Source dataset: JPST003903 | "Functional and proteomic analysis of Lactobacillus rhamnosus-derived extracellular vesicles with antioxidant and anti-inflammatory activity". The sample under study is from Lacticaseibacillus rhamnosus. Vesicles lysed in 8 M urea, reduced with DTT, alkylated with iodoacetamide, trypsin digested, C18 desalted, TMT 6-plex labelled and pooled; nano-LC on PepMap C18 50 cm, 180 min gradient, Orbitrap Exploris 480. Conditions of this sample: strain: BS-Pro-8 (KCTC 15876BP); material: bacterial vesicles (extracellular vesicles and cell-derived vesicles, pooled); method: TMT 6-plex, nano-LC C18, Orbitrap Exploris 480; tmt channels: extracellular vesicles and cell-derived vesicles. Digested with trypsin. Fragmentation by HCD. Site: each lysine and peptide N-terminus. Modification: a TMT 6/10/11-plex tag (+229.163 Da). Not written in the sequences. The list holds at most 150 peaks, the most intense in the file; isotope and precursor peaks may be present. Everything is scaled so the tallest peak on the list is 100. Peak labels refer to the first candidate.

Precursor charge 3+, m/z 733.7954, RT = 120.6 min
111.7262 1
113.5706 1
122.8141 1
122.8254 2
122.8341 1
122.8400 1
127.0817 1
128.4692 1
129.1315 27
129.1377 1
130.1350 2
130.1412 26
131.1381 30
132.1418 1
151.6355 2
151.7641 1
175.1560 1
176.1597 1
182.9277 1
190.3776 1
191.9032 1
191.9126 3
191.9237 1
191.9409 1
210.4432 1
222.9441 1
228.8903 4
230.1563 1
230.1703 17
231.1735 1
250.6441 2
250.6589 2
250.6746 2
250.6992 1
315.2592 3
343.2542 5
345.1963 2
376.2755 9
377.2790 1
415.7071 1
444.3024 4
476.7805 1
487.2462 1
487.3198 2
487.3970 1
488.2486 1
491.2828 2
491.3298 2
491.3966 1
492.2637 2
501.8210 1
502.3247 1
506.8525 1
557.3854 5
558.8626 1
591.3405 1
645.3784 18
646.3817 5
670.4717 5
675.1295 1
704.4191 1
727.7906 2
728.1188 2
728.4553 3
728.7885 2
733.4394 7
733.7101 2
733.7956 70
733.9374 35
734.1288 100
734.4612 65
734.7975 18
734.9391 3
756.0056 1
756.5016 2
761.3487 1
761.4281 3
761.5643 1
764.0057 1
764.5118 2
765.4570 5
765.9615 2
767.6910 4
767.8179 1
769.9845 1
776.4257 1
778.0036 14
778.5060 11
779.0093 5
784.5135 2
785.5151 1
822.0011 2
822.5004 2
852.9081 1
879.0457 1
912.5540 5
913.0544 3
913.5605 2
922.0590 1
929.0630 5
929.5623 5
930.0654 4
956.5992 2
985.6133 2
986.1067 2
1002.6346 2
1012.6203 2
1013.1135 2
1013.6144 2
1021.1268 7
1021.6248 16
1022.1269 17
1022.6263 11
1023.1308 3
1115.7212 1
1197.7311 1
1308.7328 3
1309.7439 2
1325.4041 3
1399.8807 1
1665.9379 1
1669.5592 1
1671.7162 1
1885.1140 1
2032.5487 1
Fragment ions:
- y1, 376.2755
- y4, 645.3784
- y5, 1002.6346
- y5++, 501.8210
- y6, 1115.7212
- y10++, 765.4570
- y11++, 822.0011
- y13++, 929.0630
- b1, 343.2542
- b2, 444.3024
- b3, 557.3854
- b4, 670.4717
- b5, 784.5135
- b7, 956.5992
- b9, 1197.7311
- b10++, 778.0036
- b13++, 912.5540
- y5-NH3, 985.6133
- a1, 315.2592
- precursor-H2O+++, 727.7906
- precursor+++, 733.7956
- whole tag, 230.1703
- tag reporter, 129.1315
- tag reporter, 129.1377
- tag reporter, 130.1350
- tag reporter, 130.1412
- tag reporter, 131.1381
- tag reporter iso1, 132.1418
- whole tag iso1, 231.1735
- y1 iso1, 377.2790
- y5++ iso1, 502.3247
- y4 iso1, 646.3817
- precursor-H2O+++ iso1, 728.1188
- precursor-H2O+++ iso2, 728.4553
- precursor-H2O+++ iso3, 728.7885
- precursor+++ iso1, 734.1288
- precursor+++ iso2, 734.4612
- precursor+++ iso3, 734.7975
- y10++ iso1, 765.9615
- b10++ iso1, 778.5060
- b10++ iso2, 779.0093
- b5 iso1, 785.5151
- y11++ iso1, 822.5004
- b13++ iso1, 913.0544
- b13++ iso2, 913.5605
- y13++ iso1, 929.5623
- y13++ iso2, 930.0654
Sequence: ITLINATQLKPGDK (confident)
Chemical formula: C91[13C]12H178N21[15N]3O27
Theoretical neutral mass: 2198.3607 Da
Explained intensity: 71%
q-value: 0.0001
Measured neutral mass: 2198.364 Da
Order taken from the database: A6-T7, P11-D13